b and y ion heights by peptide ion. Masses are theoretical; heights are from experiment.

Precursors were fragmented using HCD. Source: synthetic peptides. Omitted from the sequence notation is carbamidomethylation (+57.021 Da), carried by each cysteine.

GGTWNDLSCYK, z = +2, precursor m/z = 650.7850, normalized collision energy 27
peak_mz = 115.050 | ab = 1 | ion = b2 / peak_mz = 147.113 | ab = 11 | ion = y1 / peak_mz = 216.098 | ab = 11 | ion = b3 / peak_mz = 310.176 | ab = 15 | ion = y2 / peak_mz = 402.177 | ab = 4 | ion = b4
peak_mz = 470.207 | ab = 20 | ion = y3 / peak_mz = 516.220 | ab = 2 | ion = b5 / peak_mz = 543.240 | ab = 16 | ion = y8(2+) / peak_mz = 557.239 | ab = 52 | ion = y4 / peak_mz = 593.763 | ab = 7 | ion = y9(2+)
peak_mz = 622.274 | ab = 1 | ion = y10(2+) / peak_mz = 631.247 | ab = 3 | ion = b6 / peak_mz = 670.323 | ab = 33 | ion = y5 / peak_mz = 744.331 | ab = 2 | ion = b7 / peak_mz = 785.350 | ab = 48 | ion = y6
peak_mz = 831.363 | ab = 1 | ion = b8 / peak_mz = 899.393 | ab = 100 | ion = y7 / peak_mz = 991.394 | ab = 1 | ion = b9 / peak_mz = 1085.472 | ab = 28 | ion = y8

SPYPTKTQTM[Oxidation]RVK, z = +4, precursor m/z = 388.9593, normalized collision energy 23
peak_mz = 147.113 | ab = 2 | ion = y1 / peak_mz = 185.092 | ab = 15 | ion = b2 / peak_mz = 246.181 | ab = 1 | ion = y2 / peak_mz = 275.163 | ab = 1 | ion = y4(2+) / peak_mz = 293.829 | ab = 3 | ion = y7(3+)
peak_mz = 325.686 | ab = 1 | ion = y5(2+) / peak_mz = 336.527 | ab = 1 | ion = y8(3+) / peak_mz = 337.679 | ab = 1 | ion = b6(2+) / peak_mz = 348.155 | ab = 4 | ion = b3 / peak_mz = 370.210 | ab = 2 | ion = y9(3+)
peak_mz = 389.716 | ab = 11 | ion = y6(2+) / peak_mz = 402.561 | ab = 100 | ion = y10(3+) / peak_mz = 436.552 | ab = 1 | ion = b11(3+) / peak_mz = 440.239 | ab = 11 | ion = y7(2+) / peak_mz = 452.232 | ab = 1 | ion = b8(2+)
peak_mz = 456.915 | ab = 64 | ion = y11(3+) / peak_mz = 469.575 | ab = 1 | ion = b12(3+) / peak_mz = 489.266 | ab = 50 | ion = y12(3+) / peak_mz = 504.287 | ab = 5 | ion = y8(2+) / peak_mz = 546.256 | ab = 1 | ion = b5
peak_mz = 549.318 | ab = 1 | ion = y4 / peak_mz = 554.811 | ab = 11 | ion = y9(2+) / peak_mz = 603.337 | ab = 63 | ion = y10(2+) / peak_mz = 650.365 | ab = 1 | ion = y5 / peak_mz = 674.351 | ab = 1 | ion = b6
peak_mz = 684.869 | ab = 4 | ion = y11(2+) / peak_mz = 778.424 | ab = 1 | ion = y6 / peak_mz = 879.472 | ab = 1 | ion = y7

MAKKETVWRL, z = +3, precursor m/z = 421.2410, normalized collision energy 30
peak_mz = 132.102 | ab = 13 | ion = y1 / peak_mz = 203.085 | ab = 6 | ion = b2 / peak_mz = 287.179 | ab = 3 | ion = y4(2+) / peak_mz = 288.203 | ab = 12 | ion = y2 / peak_mz = 294.662 | ab = 2 | ion = b5(2+)
peak_mz = 394.720 | ab = 2 | ion = b7(2+) / peak_mz = 459.275 | ab = 3 | ion = b4 / peak_mz = 466.272 | ab = 31 | ion = y7(2+) / peak_mz = 474.282 | ab = 100 | ion = y3 / peak_mz = 530.319 | ab = 40 | ion = y8(2+)
peak_mz = 565.838 | ab = 76 | ion = y9(2+) / peak_mz = 573.351 | ab = 36 | ion = y4 / peak_mz = 588.317 | ab = 3 | ion = b5 / peak_mz = 674.398 | ab = 32 | ion = y5 / peak_mz = 689.365 | ab = 2 | ion = b6
peak_mz = 803.441 | ab = 41 | ion = y6 / peak_mz = 931.536 | ab = 30 | ion = y7

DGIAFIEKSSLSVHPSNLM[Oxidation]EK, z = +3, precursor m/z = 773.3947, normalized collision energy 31
peak_mz = 147.113 | ab = 17 | ion = y1 / peak_mz = 173.056 | ab = 3 | ion = b2 / peak_mz = 276.155 | ab = 7 | ion = y2 / peak_mz = 286.140 | ab = 68 | ion = b3 / peak_mz = 357.177 | ab = 42 | ion = b4
peak_mz = 417.705 | ab = 13 | ion = y7(2+) / peak_mz = 423.191 | ab = 13 | ion = y3 / peak_mz = 486.234 | ab = 26 | ion = y8(2+) / peak_mz = 504.245 | ab = 26 | ion = b5 / peak_mz = 535.769 | ab = 4 | ion = y9(2+)
peak_mz = 536.275 | ab = 5 | ion = y4 / peak_mz = 579.285 | ab = 7 | ion = y10(2+) / peak_mz = 617.329 | ab = 6 | ion = b6 / peak_mz = 650.318 | ab = 5 | ion = y5 / peak_mz = 679.343 | ab = 9 | ion = y12(2+)
peak_mz = 722.859 | ab = 20 | ion = y13(2+) / peak_mz = 737.350 | ab = 10 | ion = y6 / peak_mz = 742.891 | ab = 15 | ion = b14(2+) / peak_mz = 746.372 | ab = 13 | ion = b7 / peak_mz = 786.906 | ab = 25 | ion = y14(2+)
peak_mz = 834.403 | ab = 100 | ion = y7 / peak_mz = 851.427 | ab = 34 | ion = y15(2+) / peak_mz = 907.969 | ab = 29 | ion = y16(2+) / peak_mz = 971.461 | ab = 17 | ion = y8 / peak_mz = 981.504 | ab = 23 | ion = y17(2+)
peak_mz = 1017.022 | ab = 19 | ion = y18(2+) / peak_mz = 1157.562 | ab = 11 | ion = y10

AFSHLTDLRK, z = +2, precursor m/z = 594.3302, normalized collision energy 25
peak_mz = 147.113 | ab = 18 | ion = y1 / peak_mz = 219.113 | ab = 9 | ion = b2 / peak_mz = 303.214 | ab = 4 | ion = y2 / peak_mz = 306.145 | ab = 5 | ion = b3 / peak_mz = 416.298 | ab = 100 | ion = y3
peak_mz = 441.761 | ab = 49 | ion = y7(2+) / peak_mz = 443.204 | ab = 22 | ion = b4 / peak_mz = 485.277 | ab = 93 | ion = y8(2+) / peak_mz = 521.277 | ab = 19 | ion = b9(2+) / peak_mz = 531.325 | ab = 10 | ion = y4
peak_mz = 556.288 | ab = 37 | ion = b5 / peak_mz = 558.812 | ab = 19 | ion = y9(2+) / peak_mz = 632.373 | ab = 55 | ion = y5 / peak_mz = 657.336 | ab = 6 | ion = b6 / peak_mz = 745.457 | ab = 49 | ion = y6
peak_mz = 772.362 | ab = 69 | ion = b7 / peak_mz = 882.516 | ab = 10 | ion = y7 / peak_mz = 969.548 | ab = 20 | ion = y8

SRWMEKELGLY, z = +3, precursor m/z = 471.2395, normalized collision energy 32
peak_mz = 182.081 | ab = 100 | ion = y1 / peak_mz = 244.140 | ab = 13 | ion = b2 / peak_mz = 295.165 | ab = 3 | ion = y2 / peak_mz = 409.703 | ab = 3 | ion = b6(2+) / peak_mz = 430.220 | ab = 5 | ion = b3
peak_mz = 474.224 | ab = 15 | ion = b7(2+) / peak_mz = 530.766 | ab = 12 | ion = b8(2+) / peak_mz = 559.277 | ab = 14 | ion = b9(2+) / peak_mz = 561.260 | ab = 22 | ion = b4 / peak_mz = 615.819 | ab = 4 | ion = b10(2+)
peak_mz = 690.303 | ab = 46 | ion = b5 / peak_mz = 818.398 | ab = 17 | ion = b6 / peak_mz = 947.440 | ab = 10 | ion = b7 / peak_mz = 1060.524 | ab = 4 | ion = b8 / peak_mz = 1117.546 | ab = 9 | ion = b9

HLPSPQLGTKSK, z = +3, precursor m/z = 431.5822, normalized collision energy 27
peak_mz = 147.113 | ab = 3 | ion = y1 / peak_mz = 232.147 | ab = 1 | ion = y4(2+) / peak_mz = 234.145 | ab = 7 | ion = y2 / peak_mz = 251.150 | ab = 78 | ion = b2 / peak_mz = 260.658 | ab = 8 | ion = y5(2+)
peak_mz = 266.648 | ab = 5 | ion = b5(2+) / peak_mz = 317.200 | ab = 11 | ion = y6(2+) / peak_mz = 330.677 | ab = 22 | ion = b6(2+) / peak_mz = 362.240 | ab = 5 | ion = y3 / peak_mz = 381.229 | ab = 1 | ion = y7(2+)
peak_mz = 387.219 | ab = 3 | ion = b7(2+) / peak_mz = 415.730 | ab = 2 | ion = b8(2+) / peak_mz = 429.756 | ab = 41 | ion = y8(2+) / peak_mz = 435.235 | ab = 84 | ion = b4 / peak_mz = 463.287 | ab = 11 | ion = y4
peak_mz = 473.272 | ab = 7 | ion = y9(2+) / peak_mz = 520.309 | ab = 100 | ion = y5 / peak_mz = 521.798 | ab = 57 | ion = y10(2+) / peak_mz = 532.288 | ab = 8 | ion = b5 / peak_mz = 573.817 | ab = 1 | ion = b11(2+)
peak_mz = 578.340 | ab = 6 | ion = y11(2+) / peak_mz = 633.393 | ab = 74 | ion = y6 / peak_mz = 660.346 | ab = 58 | ion = b6 / peak_mz = 761.452 | ab = 7 | ion = y7 / peak_mz = 773.430 | ab = 2 | ion = b7
peak_mz = 858.504 | ab = 14 | ion = y8 / peak_mz = 945.536 | ab = 3 | ion = y9

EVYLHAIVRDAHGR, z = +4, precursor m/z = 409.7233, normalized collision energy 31
peak_mz = 175.119 | ab = 11 | ion = y1 / peak_mz = 185.103 | ab = 4 | ion = y3(2+) / peak_mz = 220.622 | ab = 5 | ion = y4(2+) / peak_mz = 229.118 | ab = 1 | ion = b2 / peak_mz = 232.140 | ab = 5 | ion = y2
peak_mz = 369.199 | ab = 4 | ion = y3 / peak_mz = 377.876 | ab = 100 | ion = y10(3+) / peak_mz = 392.182 | ab = 1 | ion = b3 / peak_mz = 405.720 | ab = 10 | ion = y7(2+) / peak_mz = 415.571 | ab = 15 | ion = y11(3+)
peak_mz = 440.236 | ab = 13 | ion = y4 / peak_mz = 462.262 | ab = 25 | ion = y8(2+) / peak_mz = 463.261 | ab = 2 | ion = b8(2+) / peak_mz = 469.925 | ab = 10 | ion = y12(3+) / peak_mz = 497.781 | ab = 91 | ion = y9(2+)
peak_mz = 566.310 | ab = 67 | ion = y10(2+) / peak_mz = 622.852 | ab = 14 | ion = y11(2+) / peak_mz = 704.384 | ab = 2 | ion = y12(2+)

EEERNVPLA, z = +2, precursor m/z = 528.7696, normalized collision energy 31
peak_mz = 203.139 | ab = 7 | ion = y2 / peak_mz = 259.092 | ab = 2 | ion = b2 / peak_mz = 300.192 | ab = 39 | ion = y3 / peak_mz = 379.177 | ab = 11 | ion = b6(2+) / peak_mz = 427.704 | ab = 18 | ion = b7(2+)
peak_mz = 544.236 | ab = 2 | ion = b4 / peak_mz = 658.279 | ab = 27 | ion = b5 / peak_mz = 669.404 | ab = 1 | ion = y6 / peak_mz = 757.348 | ab = 100 | ion = b6 / peak_mz = 798.447 | ab = 7 | ion = y7
peak_mz = 967.484 | ab = 5 | ion = b8